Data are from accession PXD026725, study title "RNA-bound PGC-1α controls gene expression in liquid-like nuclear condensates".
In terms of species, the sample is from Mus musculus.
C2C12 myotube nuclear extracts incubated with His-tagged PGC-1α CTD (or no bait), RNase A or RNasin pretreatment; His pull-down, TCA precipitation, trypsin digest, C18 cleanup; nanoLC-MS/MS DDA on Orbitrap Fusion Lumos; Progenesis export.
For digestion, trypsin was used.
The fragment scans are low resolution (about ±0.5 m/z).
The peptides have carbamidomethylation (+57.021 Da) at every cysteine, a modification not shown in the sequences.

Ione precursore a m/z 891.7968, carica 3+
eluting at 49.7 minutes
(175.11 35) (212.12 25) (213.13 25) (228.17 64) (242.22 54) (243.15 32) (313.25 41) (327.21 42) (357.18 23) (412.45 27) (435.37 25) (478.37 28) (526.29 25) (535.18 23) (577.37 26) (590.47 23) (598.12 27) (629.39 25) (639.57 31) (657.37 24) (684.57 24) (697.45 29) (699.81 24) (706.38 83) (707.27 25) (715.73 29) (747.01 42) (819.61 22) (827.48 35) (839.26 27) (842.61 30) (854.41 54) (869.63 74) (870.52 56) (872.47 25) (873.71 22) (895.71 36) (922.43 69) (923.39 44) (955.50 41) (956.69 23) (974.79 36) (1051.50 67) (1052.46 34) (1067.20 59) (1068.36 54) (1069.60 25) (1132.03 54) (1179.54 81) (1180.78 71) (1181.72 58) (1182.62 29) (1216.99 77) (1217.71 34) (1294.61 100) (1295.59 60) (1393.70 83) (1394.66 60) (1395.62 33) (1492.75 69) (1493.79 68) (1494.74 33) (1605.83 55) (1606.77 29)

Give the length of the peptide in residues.
The peptide has 23 residues.

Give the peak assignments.
y1+ = 175.11, y4+ = 577.37, y5+ = 706.38, y7+ = 922.43, y8+ = 1051.50, y8++ = 526.29, y9+ = 1179.54, y9++ = 590.47, y10+ = 1294.61, y11+ = 1393.70, y11++ = 697.45, y12+ = 1492.75, y12++ = 747.01, y13+ = 1605.83, y16++ = 974.79, y18++ = 1067.20, y19++ = 1132.03, y21++ = 1216.99, y22+++ = 854.41, b2+ = 242.22, b3+ = 313.25, b4+ = 412.45, b8+ = 827.48, b9+ = 955.50, b9++ = 478.37, b10++ = 535.18, b19+++ = 699.81, y5+ isotope = 707.27, y7+ isotope = 923.39, b9+ isotope = 956.69, y8+ isotope = 1052.46, y10+ isotope = 1295.59, y11+ isotope = 1394.66, y12+ isotope = 1493.79, y13+ isotope = 1606.77

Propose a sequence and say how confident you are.
1. IKAVEGQTQLLVVDKETDEELCR: secure, 99%

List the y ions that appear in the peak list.
y1, y4, y5, y7, y8, y9, y10, y11, y12, y13, y16, y18, y19, y21 and y22.

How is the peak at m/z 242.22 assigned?
mz=242.22; ion=b2+; description=the first 2 residues (IK), charge 1+